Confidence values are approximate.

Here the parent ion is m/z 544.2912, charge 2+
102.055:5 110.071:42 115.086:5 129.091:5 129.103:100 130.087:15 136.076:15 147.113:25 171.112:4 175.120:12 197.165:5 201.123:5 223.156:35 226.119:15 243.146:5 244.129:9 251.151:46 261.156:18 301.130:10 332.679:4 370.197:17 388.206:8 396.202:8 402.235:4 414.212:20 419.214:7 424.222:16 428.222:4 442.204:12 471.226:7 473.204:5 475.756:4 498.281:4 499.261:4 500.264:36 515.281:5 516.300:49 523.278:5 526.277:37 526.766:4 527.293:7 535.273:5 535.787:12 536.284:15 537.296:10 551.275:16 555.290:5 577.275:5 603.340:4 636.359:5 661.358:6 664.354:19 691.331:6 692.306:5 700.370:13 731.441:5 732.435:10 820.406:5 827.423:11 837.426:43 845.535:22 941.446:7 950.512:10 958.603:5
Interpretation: HLHYIYNK, almost certain, 99%
Formula: C52H74N14O12 | Error: +6.2 ppm | Bonds covered: 7 of 7 | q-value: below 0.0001 | Protein: Anhydromevalonate phosphate decarboxylase (MMP1288, Q6LXR1) | Position in protein: 155-162 | Taxon: Methanococcus maripaludis | Measured neutral mass: 1086.568 Da | Order not fixed by the main ion series: none
Annotation:
- 110.071: immonium H
- 129.103: y1-H2O
- 130.087: y1-NH3
- 136.076: immonium Y
- 147.113: y1
- 223.156: a2
- 243.146: y2-H2O
- 244.129: y2-NH3
- 251.151: b2
- 261.156: y2
- 301.130: int HY
- 332.679: b5++
- 370.197: b3-H2O
- 388.206: b3
- 414.212: b6++
- 419.214: y6++
- 424.222: y3
- 471.226: b7++
- 475.756: y7++
- 523.278: a4
- 535.273: parent-H2O++
- 537.296: y4
- 551.275: b4
- 577.275: int HYIY
- 636.359: a5
- 664.354: b5
- 700.370: y5
- 820.406: y6-NH3
- 827.423: b6
- 837.426: y6
- 941.446: b7
- 950.512: y7

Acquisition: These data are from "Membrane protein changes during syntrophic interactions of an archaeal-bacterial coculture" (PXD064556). Organisms in this study: Nitratidesulfovibrio vulgaris str. Hildenborough and Methanococcus maripaludis S2. Experimental condition: treatment: monoculture; material: whole cells; medium: CCMA medium, anaerobic, 37 °C; time: stationary phase. Cleaved with trypsin. Instrument: Orbitrap Exploris 480; fragmentation: HCD.